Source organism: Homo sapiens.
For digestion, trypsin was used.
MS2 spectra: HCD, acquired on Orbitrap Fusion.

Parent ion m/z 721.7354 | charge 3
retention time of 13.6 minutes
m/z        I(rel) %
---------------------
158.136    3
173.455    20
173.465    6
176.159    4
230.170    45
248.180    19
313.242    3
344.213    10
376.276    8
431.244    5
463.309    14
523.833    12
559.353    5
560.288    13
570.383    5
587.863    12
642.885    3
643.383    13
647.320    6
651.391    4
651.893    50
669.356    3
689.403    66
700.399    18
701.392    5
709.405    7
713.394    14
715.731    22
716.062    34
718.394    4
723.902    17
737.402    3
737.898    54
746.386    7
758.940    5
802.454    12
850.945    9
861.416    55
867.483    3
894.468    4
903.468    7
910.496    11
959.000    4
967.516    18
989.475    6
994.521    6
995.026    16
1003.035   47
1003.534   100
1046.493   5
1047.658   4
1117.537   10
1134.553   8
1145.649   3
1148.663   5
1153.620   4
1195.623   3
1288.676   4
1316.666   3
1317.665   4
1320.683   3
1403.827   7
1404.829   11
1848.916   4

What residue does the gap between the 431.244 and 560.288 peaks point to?
The peaks are 129.044 apart, matching glutamate (E) with residue mass 129.043.

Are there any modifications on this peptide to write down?
Yes, the peptide is modified: a TMT 6/10/11-plex tag on the N-terminus, a TMT 6/10/11-plex tag on K10 and a TMT 6/10/11-plex tag on K14.

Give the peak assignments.
y1 = 376.28 | y2 = 463.31 | y4 = 689.40 | y5++ = 523.83 | y6++ = 559.35 | y7++ = 587.86 | y8++ = 651.89 | y9++ = 709.41 | y10++ = 758.94 | y11++ = 802.45 | y13++ = 910.50 | b1 = 344.21 | b2 = 431.24 | b3 = 560.29 | b4 = 647.32 | b5 = 746.39 | b6 = 861.42 | b7 = 989.48 | b8 = 1046.49 | b9 = 1117.54 | b10++ = 737.90 | b12++ = 850.95 | b13++ = 894.47 | y8-H2O++ = 642.89 | y8-NH3++ = 643.38 | y9-H2O++ = 700.40 | a5 = 718.39 | precursor-H2O+++ = 715.73 | precursor-NH3+++ = 716.06 | cleaved tag = 230.17

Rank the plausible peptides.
{"(+229.16)-NSESVDQGAK(+229.16)PESK(+229.16)": "almost certain"}

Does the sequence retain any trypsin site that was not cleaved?
None present.